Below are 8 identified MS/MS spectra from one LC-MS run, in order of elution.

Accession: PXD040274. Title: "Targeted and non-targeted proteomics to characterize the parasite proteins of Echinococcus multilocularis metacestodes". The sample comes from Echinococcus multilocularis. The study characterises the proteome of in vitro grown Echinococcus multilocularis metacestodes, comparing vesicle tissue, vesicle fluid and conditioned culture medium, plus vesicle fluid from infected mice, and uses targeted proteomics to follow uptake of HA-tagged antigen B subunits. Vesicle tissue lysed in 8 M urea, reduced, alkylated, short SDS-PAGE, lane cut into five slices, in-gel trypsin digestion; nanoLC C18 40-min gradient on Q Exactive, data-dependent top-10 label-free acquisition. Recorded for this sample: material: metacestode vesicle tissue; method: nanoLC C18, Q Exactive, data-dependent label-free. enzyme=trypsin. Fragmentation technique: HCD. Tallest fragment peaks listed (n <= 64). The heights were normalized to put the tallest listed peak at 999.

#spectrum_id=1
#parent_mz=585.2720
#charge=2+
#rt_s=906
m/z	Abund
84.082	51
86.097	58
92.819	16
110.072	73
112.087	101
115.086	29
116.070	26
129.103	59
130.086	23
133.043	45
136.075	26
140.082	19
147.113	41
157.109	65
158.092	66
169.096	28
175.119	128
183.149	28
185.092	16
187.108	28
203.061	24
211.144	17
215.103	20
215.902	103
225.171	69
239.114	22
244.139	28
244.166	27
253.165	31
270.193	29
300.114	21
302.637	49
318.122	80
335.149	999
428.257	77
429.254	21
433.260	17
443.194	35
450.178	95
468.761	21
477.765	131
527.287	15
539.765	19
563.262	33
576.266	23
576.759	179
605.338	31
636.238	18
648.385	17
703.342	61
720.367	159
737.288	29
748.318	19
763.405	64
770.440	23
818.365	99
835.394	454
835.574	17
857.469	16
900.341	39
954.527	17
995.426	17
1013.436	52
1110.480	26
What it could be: {"RLYTADDC(cam)R": "99%"}
Theoretical neutral mass: 1168.5295 Da; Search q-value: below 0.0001; Protein: thioredoxin-disulfide reductase (NADPH) (EmuJ_000222300, A0A087W1F1); Precursor neutral mass: 1168.529 Da; Residues the ladder does not order: none
Labelled peaks: {"imm L/I": 86.097, "imm R-NH3": 112.087, "imm C(cam)": 133.043, "imm Y": 136.075, "y1-H2O": 157.109, "y1-NH3": 158.092, "y1": 175.119, "b2-NH3": 253.165, "b2": 270.193, "y2-NH3": 318.122, "y2": 335.149, "b3": 433.260, "y3": 450.178, "parent-H2O^2": 576.266, "parent-NH3^2": 576.759, "b5": 605.338, "y5": 636.238, "b6-NH3": 703.342, "b6": 720.367, "y6": 737.288, "b7-NH3": 818.365, "b7": 835.394, "b8": 995.426, "y8": 1013.436}

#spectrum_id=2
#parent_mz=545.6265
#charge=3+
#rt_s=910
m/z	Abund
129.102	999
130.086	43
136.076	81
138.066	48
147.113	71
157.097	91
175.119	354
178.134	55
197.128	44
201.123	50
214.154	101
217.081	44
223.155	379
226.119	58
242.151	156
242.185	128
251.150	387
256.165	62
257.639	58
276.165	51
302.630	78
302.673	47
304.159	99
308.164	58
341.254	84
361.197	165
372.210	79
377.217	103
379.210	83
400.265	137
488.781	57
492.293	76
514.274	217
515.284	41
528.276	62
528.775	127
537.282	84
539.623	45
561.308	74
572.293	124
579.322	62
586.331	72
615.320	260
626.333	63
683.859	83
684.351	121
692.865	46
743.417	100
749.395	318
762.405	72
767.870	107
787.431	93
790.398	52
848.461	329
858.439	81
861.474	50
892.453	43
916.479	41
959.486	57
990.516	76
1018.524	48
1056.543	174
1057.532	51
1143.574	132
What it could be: {"HLQISPTDKTHTTR": "99%"}
Theoretical neutral mass: 1633.8536 Da; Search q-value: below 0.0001; Protein: Rho GTPase activating protein 12 (EmuJ_000976700, A0A068YBA2); Precursor neutral mass: 1633.858 Da; Residues the ladder does not order: none
Labelled peaks: {"y1": 175.119, "internal IS": 201.123, "internal LQ-CO": 214.154, "internal TD": 217.081, "a2": 223.155, "internal LQ": 242.151, "b2": 251.150, "y4^2": 257.639, "y2": 276.165, "y5^2": 308.164, "b3-H2O": 361.197, "y6^2": 372.210, "y3": 377.217, "b3": 379.210, "b4": 492.293, "y4": 514.274, "y9^2": 528.775, "parent-H2O^3": 539.623, "b10^2": 561.308, "y10^2": 572.293, "b5": 579.322, "y5": 615.320, "y12-H2O^2": 683.859, "y12-NH3^2": 684.351, "y12^2": 692.865, "y6": 743.417, "y13^2": 749.395, "y7": 858.439, "b8": 892.453, "y8": 959.486, "y9": 1056.543, "y10": 1143.574}

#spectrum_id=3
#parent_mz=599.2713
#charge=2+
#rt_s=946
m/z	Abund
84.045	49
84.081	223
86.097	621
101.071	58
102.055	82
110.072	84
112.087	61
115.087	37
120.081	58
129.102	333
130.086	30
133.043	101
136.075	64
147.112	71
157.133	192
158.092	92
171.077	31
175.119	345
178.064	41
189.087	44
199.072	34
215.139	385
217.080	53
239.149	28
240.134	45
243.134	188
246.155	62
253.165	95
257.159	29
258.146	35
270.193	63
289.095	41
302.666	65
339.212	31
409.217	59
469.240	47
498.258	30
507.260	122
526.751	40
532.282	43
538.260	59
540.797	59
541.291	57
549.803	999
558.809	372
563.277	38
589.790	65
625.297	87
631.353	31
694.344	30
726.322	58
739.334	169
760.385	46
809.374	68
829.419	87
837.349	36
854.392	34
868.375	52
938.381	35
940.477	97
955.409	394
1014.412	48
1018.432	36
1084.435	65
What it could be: {"LESENSEYAR": "99%"}
Theoretical neutral mass: 1196.5309 Da; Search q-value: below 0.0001; Protein: Pre-mRNA-processing factor 6 (A0A068Y8Y0); Precursor neutral mass: 1196.528 Da; Residues the ladder does not order: L1-E2
Labelled peaks: {"imm E-H2O": 84.045, "imm L/I": 86.097, "imm E": 102.055, "imm R-NH3": 112.087, "imm Y": 136.075, "y1-NH3": 158.092, "y1": 175.119, "a2": 215.139, "b2": 243.134, "y2": 246.155, "y3": 409.217, "y4": 538.260, "y5": 625.297, "y6": 739.334, "y7": 868.375, "y8-NH3": 938.381, "y8": 955.409}

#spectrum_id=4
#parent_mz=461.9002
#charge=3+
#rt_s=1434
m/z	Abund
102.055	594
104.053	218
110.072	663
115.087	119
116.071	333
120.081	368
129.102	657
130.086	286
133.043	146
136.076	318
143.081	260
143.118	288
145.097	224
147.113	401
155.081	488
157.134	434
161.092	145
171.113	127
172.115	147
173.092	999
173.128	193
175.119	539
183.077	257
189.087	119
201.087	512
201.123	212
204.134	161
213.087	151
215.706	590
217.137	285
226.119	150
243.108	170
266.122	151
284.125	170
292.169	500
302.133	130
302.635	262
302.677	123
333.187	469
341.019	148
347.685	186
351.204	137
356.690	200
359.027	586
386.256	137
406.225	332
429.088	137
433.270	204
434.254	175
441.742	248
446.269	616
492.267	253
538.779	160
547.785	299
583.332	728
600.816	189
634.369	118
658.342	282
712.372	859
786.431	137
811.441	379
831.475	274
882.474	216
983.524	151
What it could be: {"EAAETAVEHLASR": "99%"}
Theoretical neutral mass: 1382.6790 Da; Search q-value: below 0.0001; Protein: NEDD8-activating enzyme E1 regulatory subunit (EmuJ_000928200, A0A068YAQ6); Precursor neutral mass: 1382.679 Da; Residues the ladder does not order: E1-A2, A3-E4, A11-S12
Labelled peaks: {"a1": 102.055, "imm H": 110.072, "internal AA-CO": 115.087, "internal AA": 143.081, "internal AV-CO": 143.118, "internal AV": 171.113, "a2": 173.092, "y1": 175.119, "b2-H2O": 183.077, "b2": 201.087, "internal AET-H2O": 284.125, "y5^2": 292.169, "internal AET": 302.133, "y3": 333.187, "y6-H2O^2": 347.685, "y6^2": 356.690, "y7^2": 406.225, "y8^2": 441.742, "y4": 446.269, "y9^2": 492.267, "y10-H2O^2": 547.785, "y5": 583.332, "y6": 712.372, "y7": 811.441, "y8": 882.474, "y9": 983.524}

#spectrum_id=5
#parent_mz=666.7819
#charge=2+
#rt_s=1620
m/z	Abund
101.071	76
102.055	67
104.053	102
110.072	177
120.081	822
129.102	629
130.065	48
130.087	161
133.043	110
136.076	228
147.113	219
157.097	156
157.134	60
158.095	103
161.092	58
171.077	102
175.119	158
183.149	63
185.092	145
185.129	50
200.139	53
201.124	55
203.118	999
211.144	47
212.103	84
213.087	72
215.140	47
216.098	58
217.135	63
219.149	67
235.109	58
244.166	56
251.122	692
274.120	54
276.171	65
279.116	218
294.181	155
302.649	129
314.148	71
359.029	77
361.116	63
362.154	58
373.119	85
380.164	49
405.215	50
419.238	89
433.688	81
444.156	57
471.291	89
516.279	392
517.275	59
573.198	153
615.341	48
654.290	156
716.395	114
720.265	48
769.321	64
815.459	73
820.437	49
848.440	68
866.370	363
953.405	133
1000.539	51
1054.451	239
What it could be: {"FMTSPDC(cam)AEFK": "99%"}
Theoretical neutral mass: 1331.5526 Da; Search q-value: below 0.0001; Protein: Enhancer of zeste 1 ENX 2 (EmuJ_000439300, A0A068Y238); Precursor neutral mass: 1331.549 Da; Residues the ladder does not order: F1-M2, C7-E9
Labelled peaks: {"imm E": 102.055, "imm M": 104.053, "imm F": 120.081, "y1-H2O": 129.102, "y1-NH3": 130.087, "imm C(cam)": 133.043, "y1": 147.113, "a2": 251.122, "y2-H2O": 276.171, "b2": 279.116, "y2": 294.181, "internal C(cam)AE": 361.116, "b3-H2O": 362.154, "internal PDC(cam)": 373.119, "b3": 380.164, "y3-H2O": 405.215, "y7^2": 433.688, "internal PDC(cam)A": 444.156, "internal PDC(cam)AE": 573.198, "y5": 654.290, "internal PDC(cam)AEF": 720.265, "y6": 769.321, "y7": 866.370, "y8": 953.405, "y9": 1054.451}

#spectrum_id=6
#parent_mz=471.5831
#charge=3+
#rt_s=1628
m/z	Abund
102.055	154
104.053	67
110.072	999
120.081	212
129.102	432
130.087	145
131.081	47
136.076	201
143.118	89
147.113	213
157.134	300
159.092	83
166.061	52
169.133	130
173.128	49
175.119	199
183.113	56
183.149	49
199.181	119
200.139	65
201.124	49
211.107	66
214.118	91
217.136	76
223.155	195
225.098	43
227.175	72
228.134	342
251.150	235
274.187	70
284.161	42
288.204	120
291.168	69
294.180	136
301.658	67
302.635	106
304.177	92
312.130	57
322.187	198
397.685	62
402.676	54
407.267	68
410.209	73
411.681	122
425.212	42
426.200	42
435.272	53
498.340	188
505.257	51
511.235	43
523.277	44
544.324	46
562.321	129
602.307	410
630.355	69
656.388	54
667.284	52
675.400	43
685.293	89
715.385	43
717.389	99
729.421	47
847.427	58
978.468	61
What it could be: {"AIHLMESSHIFK": "99%"}
Theoretical neutral mass: 1411.7282 Da; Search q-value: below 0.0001; Protein: 2-oxoglutarate dehydrogenase, mitochondrial (EmuJ_000429700, A0A068XXW5); Precursor neutral mass: 1411.727 Da; Residues the ladder does not order: A1-I2, E6-S8
Labelled peaks: {"imm E": 102.055, "imm M": 104.053, "imm H": 110.072, "imm F": 120.081, "y1-H2O": 129.102, "y1-NH3": 130.087, "y1": 147.113, "a2": 157.134, "y2": 294.180, "b3-H2O": 304.177, "internal SSH": 312.130, "b3": 322.187, "y3": 407.267, "y10^3": 410.209, "internal SSHI": 425.212, "b8-H2O^2": 426.200, "b4": 435.272, "internal HLME": 511.235, "y4": 544.324, "y7": 847.427, "y8": 978.468}

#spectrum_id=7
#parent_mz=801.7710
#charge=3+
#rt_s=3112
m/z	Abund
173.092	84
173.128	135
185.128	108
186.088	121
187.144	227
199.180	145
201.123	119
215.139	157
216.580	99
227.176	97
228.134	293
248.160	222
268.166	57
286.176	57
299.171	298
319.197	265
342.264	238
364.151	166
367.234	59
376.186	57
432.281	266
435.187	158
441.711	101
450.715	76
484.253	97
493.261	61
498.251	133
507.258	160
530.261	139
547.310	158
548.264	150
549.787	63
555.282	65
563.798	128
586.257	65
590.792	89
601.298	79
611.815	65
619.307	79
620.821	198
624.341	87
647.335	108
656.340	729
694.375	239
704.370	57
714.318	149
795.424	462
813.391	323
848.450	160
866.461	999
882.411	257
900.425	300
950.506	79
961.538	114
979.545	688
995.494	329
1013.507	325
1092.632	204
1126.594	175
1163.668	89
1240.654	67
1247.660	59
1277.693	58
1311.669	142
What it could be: {"TLM(ox)SHQVSILNALIATFDLATK": "99%"}
Theoretical neutral mass: 2402.2879 Da; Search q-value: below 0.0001; Protein: arginine--tRNA ligase (EmuJ_000348100, A0A068XVN0); Precursor neutral mass: 2402.291 Da; Residues the ladder does not order: T1-L2, M3-H5, T21-K22
Labelled peaks: {"internal AT": 173.092, "internal SI-CO": 173.128, "internal AL": 185.128, "internal NA": 186.088, "a2": 187.144, "internal IL-CO": 199.180, "internal SI": 201.123, "b2": 215.139, "internal IL": 227.176, "internal QV": 228.134, "y2": 248.160, "internal IAT-H2O": 268.166, "internal IAT": 286.176, "internal LNA": 299.171, "y3": 319.197, "internal TFD": 364.151, "internal FDL": 376.186, "y4": 432.281, "internal ATFD": 435.187, "b8-H2O^2": 441.711, "b8^2": 450.715, "b9-H2O^2": 498.251, "b9^2": 507.258, "y5": 547.310, "b10-NH3^2": 555.282, "b10^2": 563.798, "b5": 586.257, "b11-H2O^2": 611.815, "b11^2": 620.821, "b12-H2O^2": 647.335, "b12^2": 656.340, "y6": 694.375, "b13-NH3^2": 704.370, "b6": 714.318, "y7": 795.424, "b7": 813.391, "y8-H2O": 848.450, "y8": 866.461, "b8-H2O": 882.411, "b8": 900.425, "y9-H2O": 961.538, "y9": 979.545, "b9-H2O": 995.494, "b9": 1013.507, "y10": 1092.632, "b10": 1126.594, "y11": 1163.668, "y12": 1277.693, "b12": 1311.669}

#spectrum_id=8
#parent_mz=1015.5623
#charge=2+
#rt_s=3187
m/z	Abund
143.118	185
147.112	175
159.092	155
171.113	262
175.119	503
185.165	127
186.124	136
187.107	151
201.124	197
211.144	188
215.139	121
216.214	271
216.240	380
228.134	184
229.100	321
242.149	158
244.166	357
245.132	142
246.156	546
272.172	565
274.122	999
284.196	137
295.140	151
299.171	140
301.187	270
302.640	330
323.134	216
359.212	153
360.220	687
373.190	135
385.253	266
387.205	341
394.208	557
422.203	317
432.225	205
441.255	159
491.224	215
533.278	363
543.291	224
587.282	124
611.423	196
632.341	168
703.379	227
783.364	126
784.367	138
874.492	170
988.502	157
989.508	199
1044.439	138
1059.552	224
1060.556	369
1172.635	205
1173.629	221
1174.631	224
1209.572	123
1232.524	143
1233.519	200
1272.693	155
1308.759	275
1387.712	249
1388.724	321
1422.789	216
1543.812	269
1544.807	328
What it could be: {"(pyro)-QPGGVSVNPLC(cam)VLDLLLPR": "90%"}
Theoretical neutral mass: 2029.1030 Da; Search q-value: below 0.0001; Protein: Ankyrin (A0A068Y9K1); Precursor neutral mass: 2029.110 Da; Residues the ladder does not order: Q1-G4, S6-V7, P9-D14
Labelled peaks: {"y1": 175.119, "y2": 272.172, "a4": 295.140, "b4": 323.134, "y3": 385.253, "a5": 394.208, "b5": 422.203, "b6-H2O": 491.224, "y5": 611.423, "y16-NH3^2": 874.492, "y11": 1308.759, "y12": 1422.789}